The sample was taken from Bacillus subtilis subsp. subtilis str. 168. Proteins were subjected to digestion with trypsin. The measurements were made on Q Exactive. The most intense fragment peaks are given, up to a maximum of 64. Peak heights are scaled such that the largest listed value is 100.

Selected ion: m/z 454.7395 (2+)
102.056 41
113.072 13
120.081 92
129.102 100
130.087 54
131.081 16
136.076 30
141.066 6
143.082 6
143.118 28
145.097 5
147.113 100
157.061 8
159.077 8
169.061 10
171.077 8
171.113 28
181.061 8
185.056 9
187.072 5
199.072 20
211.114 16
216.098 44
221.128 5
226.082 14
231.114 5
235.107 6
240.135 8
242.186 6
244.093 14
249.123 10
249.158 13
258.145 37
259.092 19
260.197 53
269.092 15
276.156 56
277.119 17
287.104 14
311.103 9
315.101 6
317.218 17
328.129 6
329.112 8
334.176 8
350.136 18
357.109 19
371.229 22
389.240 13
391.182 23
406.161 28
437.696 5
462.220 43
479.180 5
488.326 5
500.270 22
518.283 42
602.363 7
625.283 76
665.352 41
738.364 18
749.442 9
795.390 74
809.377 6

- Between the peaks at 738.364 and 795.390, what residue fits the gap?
  The spacing of 57.026 matches glycine (G), whose residue mass is 57.021.

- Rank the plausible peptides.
  LGIYADEK
How sure: almost certain, 99%

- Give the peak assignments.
  102.056 is E immonium; 129.102 is y1-18; 130.087 is y1-17; 136.076 is Y immonium; 143.118 is a2; 147.113 is y1; 171.113 is b2; 258.145 is y2-18; 276.156 is y2; 334.176 is int GIY; 350.136 is int YAD; 391.182 is y3; 462.220 is y4; 479.180 is int YADE; 625.283 is y5; 738.364 is y6; 795.390 is y7

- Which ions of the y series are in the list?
  y1, y2, y3, y4, y5, y6 and y7.

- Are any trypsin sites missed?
  No missed sites.